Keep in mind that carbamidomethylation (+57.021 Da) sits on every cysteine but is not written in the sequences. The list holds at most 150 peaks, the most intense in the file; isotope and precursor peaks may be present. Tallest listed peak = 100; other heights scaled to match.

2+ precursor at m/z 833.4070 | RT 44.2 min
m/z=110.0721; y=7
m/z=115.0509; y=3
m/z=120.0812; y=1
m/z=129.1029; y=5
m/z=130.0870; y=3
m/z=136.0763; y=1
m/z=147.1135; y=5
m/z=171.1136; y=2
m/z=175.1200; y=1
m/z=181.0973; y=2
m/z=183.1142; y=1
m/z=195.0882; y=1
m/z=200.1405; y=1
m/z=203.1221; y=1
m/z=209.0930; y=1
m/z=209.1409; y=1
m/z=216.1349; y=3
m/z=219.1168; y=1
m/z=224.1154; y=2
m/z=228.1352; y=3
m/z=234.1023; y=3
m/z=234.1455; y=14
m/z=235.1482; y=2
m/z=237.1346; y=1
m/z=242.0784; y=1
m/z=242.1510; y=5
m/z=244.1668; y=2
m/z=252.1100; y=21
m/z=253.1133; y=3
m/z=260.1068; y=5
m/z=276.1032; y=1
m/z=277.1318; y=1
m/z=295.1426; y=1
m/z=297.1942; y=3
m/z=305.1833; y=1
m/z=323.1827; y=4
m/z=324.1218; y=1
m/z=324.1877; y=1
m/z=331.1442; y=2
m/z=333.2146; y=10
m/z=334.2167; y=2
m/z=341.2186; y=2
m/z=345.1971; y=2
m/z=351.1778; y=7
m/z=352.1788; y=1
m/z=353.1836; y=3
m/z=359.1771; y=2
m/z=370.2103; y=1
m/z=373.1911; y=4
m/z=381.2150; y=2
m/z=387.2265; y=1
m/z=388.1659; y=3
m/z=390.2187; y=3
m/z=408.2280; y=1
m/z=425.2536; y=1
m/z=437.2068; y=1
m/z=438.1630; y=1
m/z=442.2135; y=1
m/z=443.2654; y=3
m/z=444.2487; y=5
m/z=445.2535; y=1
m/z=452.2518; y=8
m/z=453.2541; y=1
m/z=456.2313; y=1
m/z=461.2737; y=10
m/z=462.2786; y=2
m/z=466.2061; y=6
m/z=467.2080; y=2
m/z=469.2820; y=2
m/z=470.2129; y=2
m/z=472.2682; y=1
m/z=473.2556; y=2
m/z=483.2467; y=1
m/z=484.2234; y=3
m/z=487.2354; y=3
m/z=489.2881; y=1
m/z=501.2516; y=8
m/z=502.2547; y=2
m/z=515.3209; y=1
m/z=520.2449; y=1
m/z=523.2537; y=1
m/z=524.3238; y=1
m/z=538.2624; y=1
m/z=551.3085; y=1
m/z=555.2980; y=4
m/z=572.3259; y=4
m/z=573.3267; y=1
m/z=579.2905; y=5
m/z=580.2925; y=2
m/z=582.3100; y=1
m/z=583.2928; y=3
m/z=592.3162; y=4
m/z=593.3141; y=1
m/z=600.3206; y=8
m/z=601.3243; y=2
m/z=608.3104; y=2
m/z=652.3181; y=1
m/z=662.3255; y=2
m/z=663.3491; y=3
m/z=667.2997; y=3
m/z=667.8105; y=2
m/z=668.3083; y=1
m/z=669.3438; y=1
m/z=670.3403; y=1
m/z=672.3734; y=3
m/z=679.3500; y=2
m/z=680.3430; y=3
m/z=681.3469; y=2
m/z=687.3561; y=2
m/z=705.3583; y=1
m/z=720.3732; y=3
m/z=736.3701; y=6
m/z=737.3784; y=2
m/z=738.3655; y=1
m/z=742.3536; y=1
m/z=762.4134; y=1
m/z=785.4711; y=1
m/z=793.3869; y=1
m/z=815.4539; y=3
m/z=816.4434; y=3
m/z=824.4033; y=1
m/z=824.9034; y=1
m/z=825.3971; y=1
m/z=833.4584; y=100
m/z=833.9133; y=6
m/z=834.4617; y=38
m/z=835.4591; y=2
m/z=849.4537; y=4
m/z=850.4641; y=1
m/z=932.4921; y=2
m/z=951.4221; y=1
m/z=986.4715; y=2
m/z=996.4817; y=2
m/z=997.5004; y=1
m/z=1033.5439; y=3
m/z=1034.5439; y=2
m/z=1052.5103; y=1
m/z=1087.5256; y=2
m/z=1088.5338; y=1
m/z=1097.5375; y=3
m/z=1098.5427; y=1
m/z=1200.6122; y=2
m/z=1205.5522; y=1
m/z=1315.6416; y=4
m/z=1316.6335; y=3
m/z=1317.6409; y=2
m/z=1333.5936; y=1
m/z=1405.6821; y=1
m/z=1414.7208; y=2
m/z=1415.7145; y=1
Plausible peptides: none found
Measured neutral mass: 1664.799 Da

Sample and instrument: Sample origin: Homo sapiens. Recorded for this sample: strain: Huh7; material: cells; extract: Flag immunoprecipitate, in-gel trypsin digest. The digest was prepared with trypsin. These are HCD spectra acquired on Q Exactive HF-X.